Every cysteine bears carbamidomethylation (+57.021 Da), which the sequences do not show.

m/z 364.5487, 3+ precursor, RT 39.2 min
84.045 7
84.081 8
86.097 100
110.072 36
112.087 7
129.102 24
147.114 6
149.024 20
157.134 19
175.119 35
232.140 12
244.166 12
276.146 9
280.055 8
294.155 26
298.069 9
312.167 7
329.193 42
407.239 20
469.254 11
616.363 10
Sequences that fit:
1. GVHIVVGTPGR 0.99
Modified residues: none | Elemental formula: C48H82N16O13 | Mass error: -0.4 ppm | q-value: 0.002 | Precursor neutral mass: 1090.624 Da | Residues whose order the peaks leave open: G1-H3, V5-T8
Fragment assignments:
86.097 → Imm-L/I
110.072 → Imm-H
112.087 → Imm-R-NH3
129.102 → a2
175.119 → y1
232.140 → y2
276.146 → b3-H2O
294.155 → b3
312.167 → y3-NH3
329.193 → y3
407.239 → b4
469.254 → y5-H2O

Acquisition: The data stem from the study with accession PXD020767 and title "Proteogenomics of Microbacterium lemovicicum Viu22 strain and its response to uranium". Taxon: Microbacterium sp. LEw-1055. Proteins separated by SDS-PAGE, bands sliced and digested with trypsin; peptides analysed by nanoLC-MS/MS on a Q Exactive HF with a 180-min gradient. The sample: strain: Viu22. For digestion, trypsin was used. Data were collected on Q Exactive HF.